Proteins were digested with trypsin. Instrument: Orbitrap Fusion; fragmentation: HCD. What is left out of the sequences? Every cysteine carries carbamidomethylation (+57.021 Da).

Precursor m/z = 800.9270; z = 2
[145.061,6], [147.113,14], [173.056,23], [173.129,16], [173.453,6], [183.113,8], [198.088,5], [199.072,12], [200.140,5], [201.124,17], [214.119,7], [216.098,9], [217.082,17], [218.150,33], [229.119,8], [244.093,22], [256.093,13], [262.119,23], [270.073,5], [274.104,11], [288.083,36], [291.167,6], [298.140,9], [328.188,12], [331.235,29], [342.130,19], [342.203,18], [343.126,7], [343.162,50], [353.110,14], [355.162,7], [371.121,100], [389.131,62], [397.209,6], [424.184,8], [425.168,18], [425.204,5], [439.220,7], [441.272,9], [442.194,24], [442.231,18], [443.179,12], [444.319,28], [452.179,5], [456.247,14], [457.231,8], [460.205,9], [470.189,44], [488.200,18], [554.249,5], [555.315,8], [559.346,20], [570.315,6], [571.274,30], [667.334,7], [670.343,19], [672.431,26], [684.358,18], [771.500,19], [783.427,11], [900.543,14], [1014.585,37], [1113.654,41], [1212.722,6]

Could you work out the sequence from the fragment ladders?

For the precursor at m/z 800.9270 in charge state 2+, the neutral mass is 1599.839 Da.

Start at 19.018 (water plus a proton) and follow the y series from the C-terminus:
y1 147.113: +128.095 = K
y2 218.150: +71.037 = A
y3 331.235: +113.085 = L/I
y4 444.319: +113.084 = L/I
y5 559.346: +115.027 = D
y6 672.431: +113.085 = L/I
y7 771.500: +99.069 = V
y8 900.543: +129.043 = E
y9 1014.585: +114.042 = N
y10 1113.654: +99.069 = V
y11 1212.722: +99.068 = V
Final y -> MH+: 388.12 = a gap (residues unknown)

b series from the N-terminal end, starting value H+ (1.007):
b2 173.056: +172.049 = a gap (could be D + G, in either order)
b3 288.083: +115.027 = D
b4 389.131: +101.048 = T
b5 488.200: +99.069 = V

These steps get as far as [gap 172.049]DTVVNEVLDLLAK, leaving the gaps open. L is written for L/I.

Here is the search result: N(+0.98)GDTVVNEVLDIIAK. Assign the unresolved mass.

N(+0.98)G accounts for the 172.049 gap (calc. 172.048).
Whole peptide: calculated 1599.836 Da, measured 1599.839.

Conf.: near certain, 99%
Interpreted peaks:
- 145.061: a2
- 147.113: y1
- 173.056: b2
- 199.072: internal DT-H2O
- 200.140: y2-H2O
- 201.124: y2-NH3
- 214.119: internal VN
- 216.098: internal NE-CO
- 217.082: internal DT
- 218.150: y2
- 229.119: internal EV
- 244.093: internal NE
- 256.093: internal GDT-H2O
- 270.073: b3-H2O
- 274.104: internal GDT
- 288.083: b3
- 328.188: internal VLD
- 331.235: y3
- 342.203: internal EVL
- 343.162: internal VNE
- 371.121: b4-H2O
- 389.131: b4
- 441.272: internal VLDI
- 442.231: internal VVNE
- 444.319: y4
- 456.247: internal NEVL
- 457.231: internal EVLD
- 460.205: a5
- 470.189: b5-H2O
- 488.200: b5
- 559.346: y5
- 672.431: y6
- 771.500: y7
- 900.543: y8
- 1014.585: y9
- 1113.654: y10
- 1212.722: y11